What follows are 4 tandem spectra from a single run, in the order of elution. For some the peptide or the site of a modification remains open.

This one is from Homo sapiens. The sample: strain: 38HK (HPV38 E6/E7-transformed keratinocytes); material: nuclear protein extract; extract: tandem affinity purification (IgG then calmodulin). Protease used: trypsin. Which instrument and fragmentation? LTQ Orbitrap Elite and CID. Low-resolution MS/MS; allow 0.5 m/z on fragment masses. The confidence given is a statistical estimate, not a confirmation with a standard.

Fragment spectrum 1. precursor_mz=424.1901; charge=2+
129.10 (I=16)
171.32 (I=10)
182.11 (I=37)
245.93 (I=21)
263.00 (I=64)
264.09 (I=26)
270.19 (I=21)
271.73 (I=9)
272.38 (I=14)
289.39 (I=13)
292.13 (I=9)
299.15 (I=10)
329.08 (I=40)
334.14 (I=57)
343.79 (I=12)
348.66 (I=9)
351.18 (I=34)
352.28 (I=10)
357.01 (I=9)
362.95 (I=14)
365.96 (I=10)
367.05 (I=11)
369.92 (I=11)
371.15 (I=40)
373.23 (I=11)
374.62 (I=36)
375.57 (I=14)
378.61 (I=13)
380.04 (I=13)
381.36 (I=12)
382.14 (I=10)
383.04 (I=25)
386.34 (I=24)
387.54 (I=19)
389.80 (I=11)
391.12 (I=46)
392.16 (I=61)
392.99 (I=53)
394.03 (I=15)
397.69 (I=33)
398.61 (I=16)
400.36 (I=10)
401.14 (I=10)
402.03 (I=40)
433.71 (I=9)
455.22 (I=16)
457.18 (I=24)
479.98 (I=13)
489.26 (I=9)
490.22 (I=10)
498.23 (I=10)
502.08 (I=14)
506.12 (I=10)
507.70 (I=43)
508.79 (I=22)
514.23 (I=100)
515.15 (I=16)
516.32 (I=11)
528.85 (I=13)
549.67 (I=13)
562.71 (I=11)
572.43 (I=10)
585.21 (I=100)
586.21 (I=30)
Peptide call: DM[Oxidation]AGGAGPR
Confidence: 99%
Mods: oxidation on M2; Monoisotopic mass: 846.3654 Da; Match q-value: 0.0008; From protein: Kinesin light chain 2 (KLC2, Q9H0B6)
Fragment annotation: [(329.08, "y3 +GPR"), (457.18, "y5 +GA"), (514.23, "y6 +G"), (585.21, "y7 +A"), (263.00, "b2 +DM[Oxidation]"), (334.14, "b3 +A"), (391.12, "b4 +G"), (515.15, "y6 iso1"), (586.21, "y7 iso1")]

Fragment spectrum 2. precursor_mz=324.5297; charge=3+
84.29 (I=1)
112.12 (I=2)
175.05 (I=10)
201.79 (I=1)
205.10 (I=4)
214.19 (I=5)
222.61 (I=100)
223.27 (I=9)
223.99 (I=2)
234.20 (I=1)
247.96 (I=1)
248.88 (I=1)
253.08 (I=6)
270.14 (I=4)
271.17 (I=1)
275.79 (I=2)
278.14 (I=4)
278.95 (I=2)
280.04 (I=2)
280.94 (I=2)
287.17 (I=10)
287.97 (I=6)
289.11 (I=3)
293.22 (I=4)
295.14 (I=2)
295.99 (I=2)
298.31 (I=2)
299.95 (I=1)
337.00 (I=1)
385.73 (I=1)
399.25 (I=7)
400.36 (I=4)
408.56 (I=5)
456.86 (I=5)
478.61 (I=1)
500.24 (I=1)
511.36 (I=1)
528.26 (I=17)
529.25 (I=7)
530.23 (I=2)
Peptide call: RLEELRR
Confidence: 98%
Mods: none; Monoisotopic mass: 970.5672 Da; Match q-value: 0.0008; From protein: Caldesmon (CALD1, Q05682)
Fragment annotation: [(175.05, "y1 +R"), (222.61, "y3(2+) +LR"), (287.17, "y4(2+) +E"), (270.14, "b2 +RL"), (528.26, "b4 +EE"), (253.08, "b2-NH3"), (529.25, "b4 iso1")]

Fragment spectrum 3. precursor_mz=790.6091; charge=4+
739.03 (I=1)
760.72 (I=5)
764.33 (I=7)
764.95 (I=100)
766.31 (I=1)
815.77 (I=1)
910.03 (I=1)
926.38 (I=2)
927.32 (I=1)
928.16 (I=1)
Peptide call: THSVNPEDRFC[Carbamidomethyl]LSSPTEALKM[Oxidation]GYTDC[Carbamidomethyl]K
Confidence: 60%
Alternative assignments: none of these, 40%
Fragment annotation: [(760.72, "y19(3+)")]

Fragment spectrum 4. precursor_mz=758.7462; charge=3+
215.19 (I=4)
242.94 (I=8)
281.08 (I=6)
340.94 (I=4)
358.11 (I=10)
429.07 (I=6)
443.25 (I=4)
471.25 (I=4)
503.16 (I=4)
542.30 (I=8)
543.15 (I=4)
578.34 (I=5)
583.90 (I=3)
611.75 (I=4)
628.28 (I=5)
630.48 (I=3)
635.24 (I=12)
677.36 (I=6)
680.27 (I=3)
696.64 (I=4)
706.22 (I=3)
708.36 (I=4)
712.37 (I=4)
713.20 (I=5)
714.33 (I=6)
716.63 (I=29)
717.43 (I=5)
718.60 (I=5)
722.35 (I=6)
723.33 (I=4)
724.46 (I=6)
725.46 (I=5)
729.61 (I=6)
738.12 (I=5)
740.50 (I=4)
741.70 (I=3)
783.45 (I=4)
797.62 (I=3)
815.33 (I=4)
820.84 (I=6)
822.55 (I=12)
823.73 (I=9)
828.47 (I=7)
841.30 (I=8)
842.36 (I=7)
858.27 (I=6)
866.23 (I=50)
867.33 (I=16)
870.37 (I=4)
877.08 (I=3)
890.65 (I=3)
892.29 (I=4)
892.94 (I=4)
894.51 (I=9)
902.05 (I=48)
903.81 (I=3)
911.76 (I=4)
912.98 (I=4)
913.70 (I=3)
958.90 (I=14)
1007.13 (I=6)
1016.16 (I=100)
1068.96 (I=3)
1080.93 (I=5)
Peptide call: LEADVHGKPLPTIEWLRGDK
Confidence: 90%
Mods: none; Monoisotopic mass: 2273.2168 Da; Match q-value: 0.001; From protein: Titin (TTN, Q8WZ42)
Fragment annotation: [(1080.93, "y19(2+)"), (242.94, "b2 +LE"), (429.07, "b4 +AD"), (722.35, "b7 +VHG"), (1016.16, "y8 or y18(2+)")]